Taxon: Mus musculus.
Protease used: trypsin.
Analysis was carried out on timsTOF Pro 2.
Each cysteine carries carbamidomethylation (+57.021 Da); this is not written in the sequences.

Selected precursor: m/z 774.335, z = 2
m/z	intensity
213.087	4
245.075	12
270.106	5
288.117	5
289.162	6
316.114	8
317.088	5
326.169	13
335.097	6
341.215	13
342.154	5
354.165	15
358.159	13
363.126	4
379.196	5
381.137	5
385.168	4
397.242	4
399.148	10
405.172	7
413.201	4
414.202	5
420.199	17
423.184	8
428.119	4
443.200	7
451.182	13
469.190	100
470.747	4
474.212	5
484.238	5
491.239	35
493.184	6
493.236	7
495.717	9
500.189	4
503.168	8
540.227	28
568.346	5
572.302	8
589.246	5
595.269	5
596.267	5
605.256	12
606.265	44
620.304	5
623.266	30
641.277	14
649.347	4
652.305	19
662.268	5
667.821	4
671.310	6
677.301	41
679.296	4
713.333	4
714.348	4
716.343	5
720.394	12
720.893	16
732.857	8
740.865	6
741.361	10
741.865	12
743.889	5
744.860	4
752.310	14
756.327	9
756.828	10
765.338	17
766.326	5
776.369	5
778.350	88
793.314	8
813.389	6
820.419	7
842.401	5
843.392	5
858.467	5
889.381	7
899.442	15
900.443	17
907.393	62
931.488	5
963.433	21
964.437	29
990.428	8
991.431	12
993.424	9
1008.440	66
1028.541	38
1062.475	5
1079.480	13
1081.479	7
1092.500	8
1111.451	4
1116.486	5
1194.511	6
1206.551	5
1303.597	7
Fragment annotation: y2 at 289.162, y3 at 420.199, y4 at 491.239, y5 at 606.265, y6 at 677.301, y7 at 778.350, y8 at 907.393, y9 at 1008.440, y10 at 1079.480, y11 at 1194.511, b3 at 354.165, b4 at 469.190, b5 at 540.227, b6 at 641.277, y4-NH3 at 474.212, y5-NH3 at 589.246, y8-H2O at 889.381, y9-H2O at 990.428, y9-H2O^2 at 495.717, b4-H2O at 451.182, b6-H2O at 623.266, b7-H2O at 752.310, a3 at 326.169, internal-ED at 245.075, internal-DAT-H2O at 270.106, internal-DAT at 288.117, internal-EDA at 316.114, internal-LED at 358.159
Best match: [Glu->pyro-Glu]-ELEDATETADAMNR
ID confidence: favoured, 75%
Alternatives: other (outside chance, 25%)
Observed mass: 1546.655 Da